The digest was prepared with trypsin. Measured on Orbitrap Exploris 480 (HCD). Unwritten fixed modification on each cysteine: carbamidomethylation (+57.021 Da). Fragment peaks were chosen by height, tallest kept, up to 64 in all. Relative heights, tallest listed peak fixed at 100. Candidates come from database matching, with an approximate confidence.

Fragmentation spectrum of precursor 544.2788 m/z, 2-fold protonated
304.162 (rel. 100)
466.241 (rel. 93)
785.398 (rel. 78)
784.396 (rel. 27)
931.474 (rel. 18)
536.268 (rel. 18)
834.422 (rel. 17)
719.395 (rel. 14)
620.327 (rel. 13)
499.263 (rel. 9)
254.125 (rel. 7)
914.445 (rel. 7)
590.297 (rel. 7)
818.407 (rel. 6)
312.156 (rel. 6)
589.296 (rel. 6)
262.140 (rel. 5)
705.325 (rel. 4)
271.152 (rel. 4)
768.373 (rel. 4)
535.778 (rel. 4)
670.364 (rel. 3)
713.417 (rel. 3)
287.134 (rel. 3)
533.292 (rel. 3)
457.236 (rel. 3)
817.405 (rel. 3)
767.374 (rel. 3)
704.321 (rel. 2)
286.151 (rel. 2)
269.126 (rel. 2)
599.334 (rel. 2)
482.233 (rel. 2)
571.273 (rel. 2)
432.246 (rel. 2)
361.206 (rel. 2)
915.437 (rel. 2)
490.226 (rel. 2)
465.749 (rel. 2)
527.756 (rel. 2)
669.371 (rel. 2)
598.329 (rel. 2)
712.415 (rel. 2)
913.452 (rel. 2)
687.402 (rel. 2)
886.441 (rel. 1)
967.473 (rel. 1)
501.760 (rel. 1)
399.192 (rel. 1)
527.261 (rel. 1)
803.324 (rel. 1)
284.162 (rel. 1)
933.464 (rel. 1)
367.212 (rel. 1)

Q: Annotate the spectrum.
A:
304.162 → y2+ +ER
490.226 → y4+ +AD
589.296 → y5+ +V
704.321 → y6+ +D
817.405 → y7+ +I
271.152 → b2+ +NR
499.263 → b4+ +ID
598.329 → b5+ +V
669.371 → b6+ +A
784.396 → b7+ +D
286.151 → y2-H2O+
287.134 → y2-NH3+
254.125 → b2-NH3+
367.212 → b3-NH3+
482.233 → b4-NH3+
767.374 → b7-NH3+

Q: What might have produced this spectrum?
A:
1. NRIDVADER 99%

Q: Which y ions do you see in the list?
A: y2, y4, y5, y6 and y7.

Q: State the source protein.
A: Biotin/lipoic acid binding domain protein (MXAN_1110, Q1DDA3), residues 76 to 84.